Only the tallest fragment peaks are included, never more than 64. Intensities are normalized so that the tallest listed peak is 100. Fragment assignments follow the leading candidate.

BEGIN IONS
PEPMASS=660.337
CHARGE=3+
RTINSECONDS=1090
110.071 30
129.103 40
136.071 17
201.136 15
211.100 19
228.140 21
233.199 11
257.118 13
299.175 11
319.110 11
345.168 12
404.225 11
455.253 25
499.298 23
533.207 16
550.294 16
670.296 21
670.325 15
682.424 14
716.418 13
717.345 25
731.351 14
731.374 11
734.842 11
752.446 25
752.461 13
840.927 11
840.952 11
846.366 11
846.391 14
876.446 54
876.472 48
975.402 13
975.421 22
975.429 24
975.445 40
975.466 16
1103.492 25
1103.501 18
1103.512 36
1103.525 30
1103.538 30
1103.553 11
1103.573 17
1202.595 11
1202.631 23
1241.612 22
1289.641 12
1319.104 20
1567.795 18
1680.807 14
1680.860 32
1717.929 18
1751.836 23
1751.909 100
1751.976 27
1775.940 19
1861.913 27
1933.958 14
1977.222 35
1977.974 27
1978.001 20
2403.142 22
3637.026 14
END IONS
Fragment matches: 1751.909 y16 | 876.446 y16(2+) | 876.472 b8 | 1103.512 y10 | 1680.860 y15 | 110.071 H immonium | 1861.913 y17-18 | 717.345 y7 | 499.298 y5 | 975.421 y9 | 228.140 b2 | 211.100 b2-17 | 1567.795 y14 | 670.325 y12(2+) | 1202.595 y11 | 734.842 y13(2+) | 846.366 y8 | 299.175 b3 | 840.927 y15(2+)
Leading candidate: VQALVEHVKEECDRLGPG
Match confidence: high
Next best: n/a
Chemical formula: C84H139N25O28S; Backbone bonds with an ion: 11 of 17; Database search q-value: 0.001; Protein: Prosaposin (PSAP, P07602); Residues: 219-236; Species: Homo sapiens; Neutral mass: 1977.989 Da

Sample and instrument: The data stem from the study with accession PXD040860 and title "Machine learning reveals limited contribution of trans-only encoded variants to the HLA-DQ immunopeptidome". Species sampled: Homo sapiens. No protease digestion was performed before the peptides were measured. Run on TripleTOF 5600.